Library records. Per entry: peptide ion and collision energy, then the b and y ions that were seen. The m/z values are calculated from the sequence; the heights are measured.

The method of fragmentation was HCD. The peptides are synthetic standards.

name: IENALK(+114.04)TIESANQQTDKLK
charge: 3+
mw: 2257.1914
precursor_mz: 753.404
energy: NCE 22
Peak,m/z (Th),INTENSITY,Annotation
1,147.113,5,y1
2,243.134,45,b2
3,357.177,15,b3
4,388.292,3,y3
5,428.214,14,b4
6,541.298,9,b5
7,566.801,6,y10 2+
8,631.323,8,y11 2+
9,687.865,10,y12 2+
10,738.389,32,y13 2+
11,783.436,6,b6
12,859.458,37,y14 2+
13,916.000,32,y15 2+
14,1000.008,8,b17 2+
15,1008.540,100,y17 2+
16,1056.550,5,b18 2+
17,1073.061,18,y18 2+

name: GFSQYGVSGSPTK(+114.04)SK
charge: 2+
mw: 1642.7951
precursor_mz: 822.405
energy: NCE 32
Peak,m/z (Th),INTENSITY,Annotation
1,147.113,3,y1
2,205.097,26,b2
3,234.145,9,y2
4,292.129,15,b3
5,420.188,5,b4
6,476.283,16,y3
7,577.330,5,y4
8,583.251,7,b5
9,612.815,2,y11 2+
10,640.273,2,b6
11,674.383,64,y5
12,720.360,1,y13 2+
13,739.341,3,b7
14,761.415,15,y6
15,818.437,39,y7
16,826.373,1,b8
17,905.469,100,y8
18,970.427,1,b10
19,1004.537,22,y9
20,1061.559,82,y10
21,1224.622,42,y11
22,1352.680,1,y12
23,1439.713,2,y13

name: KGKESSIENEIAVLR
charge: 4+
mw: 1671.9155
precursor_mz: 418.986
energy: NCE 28
Peak,m/z (Th),INTENSITY,Annotation
1,175.119,7,y1
2,229.658,2,y4 2+
3,286.200,1,y5 2+
4,288.203,12,y2
5,365.708,2,b7 2+
6,387.271,22,y3
7,430.230,5,b8 2+
8,458.309,100,y4
9,487.251,17,b9 2+
10,551.772,42,b10 2+
11,571.393,9,y5
12,608.314,2,b11 2+
13,730.409,3,b7
14,859.452,4,b8
15,973.495,3,b9

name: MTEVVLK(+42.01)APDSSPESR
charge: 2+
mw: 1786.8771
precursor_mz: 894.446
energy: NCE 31
Peak,m/z (Th),INTENSITY,Annotation
1,175.119,3,y1
2,233.095,7,b2
3,262.151,9,y2
4,362.138,23,b3
5,461.206,25,b4
6,488.246,10,y4
7,560.275,10,b5
8,575.278,4,y5
9,662.310,34,y6
10,673.359,6,b6
11,777.337,4,y7
12,843.464,3,b7
13,874.390,100,y8
14,914.502,2,b8
15,945.427,85,y9
16,1115.533,54,y10
17,1228.617,52,y11
18,1327.685,26,y12
19,1426.754,4,y13
20,1555.796,1,y14

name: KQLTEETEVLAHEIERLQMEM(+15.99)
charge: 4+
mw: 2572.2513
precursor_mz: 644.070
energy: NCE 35
Peak,m/z (Th),INTENSITY,Annotation
1,166.053,100,y1
2,257.161,9,b2
3,295.096,9,y2
4,365.193,1,b6 2+
5,370.245,14,b3
6,415.716,3,b7 2+
7,426.136,7,y3
8,471.293,8,b4
9,480.238,3,b8 2+
10,529.772,2,b9 2+
11,600.335,16,b5
12,636.334,5,b16 3+
13,666.308,8,y10 2+
14,674.029,2,b17 3+
15,690.362,3,b12 2+
16,701.826,2,y11 2+
17,716.715,20,b18 3+
18,729.378,15,b6
19,754.883,4,b13 2+
20,758.368,4,y12 2+
21,760.395,6,b19 3+
22,803.409,12,b20 3+
23,807.903,6,y13 2+
24,811.425,1,b14 2+
25,823.380,2,y6
26,830.425,6,b7
27,872.424,5,y14 2+
28,875.947,1,b15 2+
29,922.948,3,y15 2+
30,952.423,2,y7
31,959.468,11,b8
32,987.469,1,y16 2+
33,1010.539,3,b17 2+
34,1058.536,5,b9
35,1065.507,2,y8
36,1074.568,3,b18 2+
37,1194.549,2,y9
38,1242.658,1,b11